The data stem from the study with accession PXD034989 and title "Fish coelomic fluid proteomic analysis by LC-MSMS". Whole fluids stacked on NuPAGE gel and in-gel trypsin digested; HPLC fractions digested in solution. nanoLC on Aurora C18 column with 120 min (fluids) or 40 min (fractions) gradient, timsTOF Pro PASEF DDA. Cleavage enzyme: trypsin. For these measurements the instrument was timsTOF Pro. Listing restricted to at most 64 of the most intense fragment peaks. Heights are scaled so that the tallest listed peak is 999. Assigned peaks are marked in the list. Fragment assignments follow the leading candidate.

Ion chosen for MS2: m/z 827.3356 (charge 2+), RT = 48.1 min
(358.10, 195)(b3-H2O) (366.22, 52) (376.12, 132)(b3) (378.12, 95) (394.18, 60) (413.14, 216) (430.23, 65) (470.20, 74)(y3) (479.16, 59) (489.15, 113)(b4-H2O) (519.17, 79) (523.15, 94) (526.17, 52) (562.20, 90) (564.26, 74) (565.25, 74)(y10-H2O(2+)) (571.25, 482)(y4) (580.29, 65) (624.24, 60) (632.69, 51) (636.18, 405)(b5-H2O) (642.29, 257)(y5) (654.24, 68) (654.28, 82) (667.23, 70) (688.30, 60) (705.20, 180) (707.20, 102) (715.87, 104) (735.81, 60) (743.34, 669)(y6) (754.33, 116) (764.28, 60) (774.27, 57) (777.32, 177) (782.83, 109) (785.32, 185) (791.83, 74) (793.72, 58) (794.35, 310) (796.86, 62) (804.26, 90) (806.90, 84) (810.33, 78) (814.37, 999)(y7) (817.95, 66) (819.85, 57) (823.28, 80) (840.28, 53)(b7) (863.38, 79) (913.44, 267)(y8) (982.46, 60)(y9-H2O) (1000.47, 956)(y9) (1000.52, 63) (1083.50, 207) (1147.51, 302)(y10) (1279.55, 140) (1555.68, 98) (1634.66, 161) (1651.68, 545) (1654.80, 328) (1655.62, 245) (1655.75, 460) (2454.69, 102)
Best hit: EMDMM[Oxidation]SVATATC[Carbamidomethyl]YK
Probability: 99%
Mods: oxidation on M5 and carbamidomethylation on C12
Chemical formula: C66H108N16O25S4
Monoisotopic mass: 1652.6554 Da
Mass error: +0.7 ppm
Share of listed intensity explained: 46%
Bond coverage: 9 of 13
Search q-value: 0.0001
From protein: trypsin (cfi, A0A8D0DBK5)
Location: 234-247